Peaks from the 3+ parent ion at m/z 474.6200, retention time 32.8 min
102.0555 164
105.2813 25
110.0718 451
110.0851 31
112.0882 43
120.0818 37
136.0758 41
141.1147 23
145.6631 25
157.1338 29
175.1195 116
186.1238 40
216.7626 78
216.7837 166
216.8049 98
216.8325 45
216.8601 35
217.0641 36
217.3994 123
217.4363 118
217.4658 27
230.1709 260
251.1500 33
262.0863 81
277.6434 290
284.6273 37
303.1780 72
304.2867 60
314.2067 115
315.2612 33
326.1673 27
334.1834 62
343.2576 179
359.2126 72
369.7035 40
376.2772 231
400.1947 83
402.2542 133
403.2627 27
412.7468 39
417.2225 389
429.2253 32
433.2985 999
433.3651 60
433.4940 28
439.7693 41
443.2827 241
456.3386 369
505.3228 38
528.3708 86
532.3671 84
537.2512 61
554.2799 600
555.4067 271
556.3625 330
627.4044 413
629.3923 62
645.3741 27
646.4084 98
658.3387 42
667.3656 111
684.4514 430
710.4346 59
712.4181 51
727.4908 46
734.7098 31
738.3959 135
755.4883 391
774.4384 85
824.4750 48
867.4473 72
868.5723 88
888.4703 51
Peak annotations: imm(E) = 102.0555, imm(H) = 110.0718, imm(R-NH3) = 112.0882, y(1) = 175.1195, tag ion = 230.1709, int. LH = 251.1500, y(4)++ = 277.6434, y(2) = 303.1780, a(1) = 315.2612, y(5)++ = 334.1834, b(1) = 343.2576, y(6)++ = 369.7035, y(3)-NH3 = 400.1947, y(3) = 417.2225, b(2) = 456.3386, y(4)-NH3 = 537.2512, y(4) = 554.2799, b(3) = 555.4067, y(5) = 667.3656, b(4) = 684.4514, a(5) = 727.4908, y(6) = 738.3959, b(5) = 755.4883, y(7) = 867.4473, b(6) = 868.5723
Proposed sequence: (+229.16)-IIVEALHNQR
Probability: 99%
Molecular formula: C60[13C]4H109N18[15N]O17; Calculated monoisotopic mass: 1420.8353 Da; Intensity explained: 50%; Bond coverage: 9 of 9; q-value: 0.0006; Observed mass: 1420.838 Da; Specificity: one end was not made by the enzyme

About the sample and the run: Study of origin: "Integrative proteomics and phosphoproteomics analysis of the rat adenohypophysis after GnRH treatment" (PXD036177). Organism(s): Rattus norvegicus. Experimental condition: material: adenohypophysis; multiplexed conditions: negative control and GnRH (gonadorelin) treated. Protein cleavage by trypsin. MS2 spectra: HCD, acquired on Q Exactive HF.